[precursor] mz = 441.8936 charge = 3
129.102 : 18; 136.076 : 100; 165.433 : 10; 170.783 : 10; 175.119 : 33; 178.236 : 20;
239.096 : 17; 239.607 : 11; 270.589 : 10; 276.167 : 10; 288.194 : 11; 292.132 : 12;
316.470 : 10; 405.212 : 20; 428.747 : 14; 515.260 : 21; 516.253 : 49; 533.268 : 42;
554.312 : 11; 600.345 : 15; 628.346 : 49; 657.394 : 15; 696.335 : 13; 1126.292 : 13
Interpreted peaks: {"175.119": "y(1) +R", "276.167": "y(2) +T", "405.212": "y(3) +E", "533.268": "y(4) +Q", "696.335": "y(5) +Y", "515.260": "b(5)", "628.346": "b(6) +L", "516.253": "b(9)-17(2+)", "292.132": "int. YQ", "136.076": "Imm-Y"}
Likeliest peptide: TREGALYQETR
Posterior probability: 0.99
Formula: C55H90N18O20
Theoretical neutral mass: 1322.6579 Da
Matched intensity: 66%
Cleavages seen: 6 of 10
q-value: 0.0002
Protein match: glucose-6-phosphate 1-epimerase (LOC113501797, A0A7E5WFC1)

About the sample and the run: Species listed for the study: Spodoptera frugiperda and Trichoplusia ni. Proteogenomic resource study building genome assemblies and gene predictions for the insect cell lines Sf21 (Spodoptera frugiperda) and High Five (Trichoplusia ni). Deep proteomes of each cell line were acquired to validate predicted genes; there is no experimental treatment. Sample conditions: strain: High Five; material: cells; extract: tryptic peptides, high pH reversed-phase prefractionated; method: MaxQuant Andromeda peak list, HCD FTMS. Proteins were cut into peptides with trypsin. Charge deconvolution was applied to those fragments whose charge was readable.